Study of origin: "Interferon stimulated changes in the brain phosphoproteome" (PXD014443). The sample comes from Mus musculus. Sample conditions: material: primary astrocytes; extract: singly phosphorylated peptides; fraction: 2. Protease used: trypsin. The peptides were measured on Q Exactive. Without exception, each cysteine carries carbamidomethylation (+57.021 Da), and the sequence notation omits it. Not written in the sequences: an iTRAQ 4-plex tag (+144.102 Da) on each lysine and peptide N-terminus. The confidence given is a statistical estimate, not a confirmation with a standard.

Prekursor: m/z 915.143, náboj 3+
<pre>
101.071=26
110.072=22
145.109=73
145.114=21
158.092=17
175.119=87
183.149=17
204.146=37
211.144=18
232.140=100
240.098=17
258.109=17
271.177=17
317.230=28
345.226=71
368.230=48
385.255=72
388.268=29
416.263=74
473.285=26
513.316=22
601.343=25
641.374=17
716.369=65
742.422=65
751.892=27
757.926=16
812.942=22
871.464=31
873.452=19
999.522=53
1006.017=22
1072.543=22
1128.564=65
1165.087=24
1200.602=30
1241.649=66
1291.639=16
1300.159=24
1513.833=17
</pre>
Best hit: SLAGQDQEEQKLEQETQQPLR 0.99
Modifications: only the fixed ones
Intensity explained: 87%
Protein match: Nestin (Nes, Q6P5H2)
Species: Mus musculus
Observed mass: 2742.407 Da
Fragment matches: 232.140 is b1, 175.119 is y1, 416.263 is b3, 145.109 is intact tag, 385.255 is y3, 345.226 is b2, 1241.649 is y10, 1128.564 is y9, 742.422 is y6, 716.369 is b6, 999.522 is y8, 368.230 is y3-NH3, 204.146 is a1, 871.464 is y7, 388.268 is a3, 317.230 is a2, 751.892 is b11(2+), 473.285 is b4, 101.071 is immonium Q, 601.343 is b5, 1006.017 is y15-NH3(2+), 812.942 is y12-NH3(2+), 513.316 is y4, 211.144 is internal PL, 183.149 is internal PL-CO, 240.098 is internal QE-H2O, 1513.833 is y11, 271.177 is y2-NH3, 158.092 is y1-NH3, 641.374 is y5, 258.109 is internal QE